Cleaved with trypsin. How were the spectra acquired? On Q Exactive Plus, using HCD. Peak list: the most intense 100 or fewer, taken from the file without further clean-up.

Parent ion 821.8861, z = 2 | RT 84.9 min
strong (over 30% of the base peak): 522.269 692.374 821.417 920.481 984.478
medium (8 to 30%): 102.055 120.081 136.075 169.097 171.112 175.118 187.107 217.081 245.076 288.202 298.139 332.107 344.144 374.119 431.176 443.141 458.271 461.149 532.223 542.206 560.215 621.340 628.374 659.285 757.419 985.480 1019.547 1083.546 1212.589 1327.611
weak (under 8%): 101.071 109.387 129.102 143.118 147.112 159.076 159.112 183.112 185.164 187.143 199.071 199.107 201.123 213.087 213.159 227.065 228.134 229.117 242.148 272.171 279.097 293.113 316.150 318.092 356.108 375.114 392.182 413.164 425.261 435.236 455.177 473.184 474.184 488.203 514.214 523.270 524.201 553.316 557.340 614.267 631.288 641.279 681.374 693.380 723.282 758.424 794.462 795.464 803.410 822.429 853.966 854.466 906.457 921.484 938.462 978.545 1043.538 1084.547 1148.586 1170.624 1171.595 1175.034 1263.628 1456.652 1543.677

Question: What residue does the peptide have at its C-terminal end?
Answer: Arginine (R)

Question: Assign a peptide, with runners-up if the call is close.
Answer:
1. VSEDEVYEAVSM[Oxidation]LR [almost certain]

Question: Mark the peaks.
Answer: y1 175.118, y2 288.202, y3 435.236, y4 522.269, y5 621.340, y6 692.374, y8 984.478, y9 1083.546, y10 1212.589, y11 1327.611, y12 1456.652, y13 1543.677, b2 187.107, b3 316.150, b4 431.176, b5 560.215, b6 659.285, y4-CH4SO 458.271, y5-CH4SO 557.340, y6-CH4SO 628.374, y7-CH4SO 757.419, y7-H2O 803.410, y8-CH4SO 920.481, y9-CH4SO 1019.547, y10-CH4SO 1148.586, b2-H2O 169.097, b3-H2O 298.139, b4-H2O 413.164, b5-H2O 542.206, b6-H2O 641.279, a2 159.112, a5 532.223, a6 631.288, int(AV-CO) 143.118, int(AV) 171.112, int(SE-H2O) 199.071, int(EV-CO) 201.123, int(SE) 217.081, int(ED-H2O) 227.065, int(EV) 229.117, int(ED) 245.076, int(YE) 293.113, int(SED) 332.107, int(DEV) 344.144, int(EDE-H2O) 356.108, int(EDE) 374.119, int(EVY) 392.182, int(SEDE) 461.149, int(EDEV) 473.184, imm(E) 102.055, imm(Y) 136.075, y4 M+1 523.270, y6 M+1 693.380, y7-CH4SO M+1 758.424, y8-CH4SO M+1 921.484, y8 M+1 985.480, y9 M+1 1084.547

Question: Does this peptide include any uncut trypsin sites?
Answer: None were missed.

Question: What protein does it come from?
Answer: 2-hydroxyacyl-CoA lyase (AXG93_3114s1020, A0A176W849), residues 730 to 743.